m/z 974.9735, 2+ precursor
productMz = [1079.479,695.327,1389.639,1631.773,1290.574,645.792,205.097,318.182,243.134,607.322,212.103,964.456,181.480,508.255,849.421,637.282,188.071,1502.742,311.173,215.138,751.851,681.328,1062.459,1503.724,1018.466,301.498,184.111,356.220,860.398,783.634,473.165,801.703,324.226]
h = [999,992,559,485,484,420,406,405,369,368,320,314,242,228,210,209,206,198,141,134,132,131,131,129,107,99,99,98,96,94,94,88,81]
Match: DAAHLVNQDDPNVLEIW
Probability correct: 99%
PTMs: none
Theoretical neutral mass: 1947.9327 Da
Mass error: -0.1 ppm
Bonds covered: 10 of 16
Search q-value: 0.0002
Protein match: Alanine--tRNA ligase, cytoplasmic (AARS1, P49588)
Protein positions: 199-215
Measured neutral mass: 1947.932 Da
Fragment matches: y1 at 205.097, PN internal at 212.103, LE-CO internal at 215.138, LE internal at 243.134, PNV internal at 311.173, y2 at 318.182, LEI internal at 356.220, NQDD internal at 473.165, b5 at 508.255, b6 at 607.322, b12-NH3^2 at 637.282, b12^2 at 645.792, b13^2 at 695.327, b8 at 849.421, b9 at 964.456, b10-NH3 at 1062.459, b10 at 1079.479, b12 at 1290.574, b13 at 1389.639, b14 at 1502.742, b15 at 1631.773

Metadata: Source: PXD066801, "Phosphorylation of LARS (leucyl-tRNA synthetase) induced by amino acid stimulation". Species: Homo sapiens. Recorded for this sample: strain: HEK293T; material: cells; genotype: overexpression of FLAG-tagged LARS; extract: anti-FLAG affinity purification, in-gel digest of LARS band. The protease here was trypsin. The data come from Orbitrap Eclipse.